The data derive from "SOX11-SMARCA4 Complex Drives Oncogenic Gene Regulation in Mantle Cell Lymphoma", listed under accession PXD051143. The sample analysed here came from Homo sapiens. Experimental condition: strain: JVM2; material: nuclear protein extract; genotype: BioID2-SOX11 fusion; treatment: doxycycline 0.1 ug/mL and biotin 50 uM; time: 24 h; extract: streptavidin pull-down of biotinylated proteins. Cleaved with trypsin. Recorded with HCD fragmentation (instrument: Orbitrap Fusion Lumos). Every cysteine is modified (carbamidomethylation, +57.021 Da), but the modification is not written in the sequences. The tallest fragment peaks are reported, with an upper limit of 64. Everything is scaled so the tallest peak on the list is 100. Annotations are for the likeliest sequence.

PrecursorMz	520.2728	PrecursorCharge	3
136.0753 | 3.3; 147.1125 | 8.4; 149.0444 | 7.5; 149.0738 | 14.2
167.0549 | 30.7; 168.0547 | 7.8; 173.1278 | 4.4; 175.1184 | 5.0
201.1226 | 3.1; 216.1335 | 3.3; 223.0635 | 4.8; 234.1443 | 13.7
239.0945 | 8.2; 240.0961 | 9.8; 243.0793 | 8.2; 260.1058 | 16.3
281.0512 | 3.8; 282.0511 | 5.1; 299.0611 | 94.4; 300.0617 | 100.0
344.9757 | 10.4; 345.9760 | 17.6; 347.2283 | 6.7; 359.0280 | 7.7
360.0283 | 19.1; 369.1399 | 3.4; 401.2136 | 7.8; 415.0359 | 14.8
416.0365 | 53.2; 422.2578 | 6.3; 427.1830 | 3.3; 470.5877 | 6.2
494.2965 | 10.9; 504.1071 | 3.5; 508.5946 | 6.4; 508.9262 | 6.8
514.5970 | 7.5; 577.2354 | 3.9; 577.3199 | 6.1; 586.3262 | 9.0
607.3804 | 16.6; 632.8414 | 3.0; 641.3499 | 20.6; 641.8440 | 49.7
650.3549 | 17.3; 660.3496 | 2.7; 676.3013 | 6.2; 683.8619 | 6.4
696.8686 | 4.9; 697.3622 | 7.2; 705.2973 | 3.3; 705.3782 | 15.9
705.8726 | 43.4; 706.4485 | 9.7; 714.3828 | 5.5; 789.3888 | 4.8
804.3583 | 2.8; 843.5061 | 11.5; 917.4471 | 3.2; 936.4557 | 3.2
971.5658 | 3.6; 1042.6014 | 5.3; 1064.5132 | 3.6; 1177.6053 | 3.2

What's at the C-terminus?
Lysine, i.e. K.

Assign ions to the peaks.
147.1125 y1, 216.1335 y2-H2O, 234.1443 y2, 243.0793 b2-NH3, 260.1058 b2, 347.2283 y3, 422.2578 y7(2+), 427.1830 b7(2+), 494.2965 y4, 514.5970 p-NH3(3+), 577.3199 y10-H2O(2+), 586.3262 y10(2+), 607.3804 y5, 641.3499 y11-H2O(2+), 641.8440 y11-NH3(2+), 650.3549 y11(2+), 705.3782 y12-H2O(2+), 705.8726 y12-NH3(2+), 706.4485 y6, 714.3828 y12(2+), 843.5061 y7, 971.5658 y8, 1042.6014 y9

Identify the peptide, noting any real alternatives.
MQQEAQHVLFLSK
Confidence: 99%

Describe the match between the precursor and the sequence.
The error is -0.5 ppm, given a calculated m/z of 520.2731.

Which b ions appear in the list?
b2 and b7.

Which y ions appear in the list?
y1, y2, y3, y4, y5, y6, y7, y8, y9, y10, y11 and y12.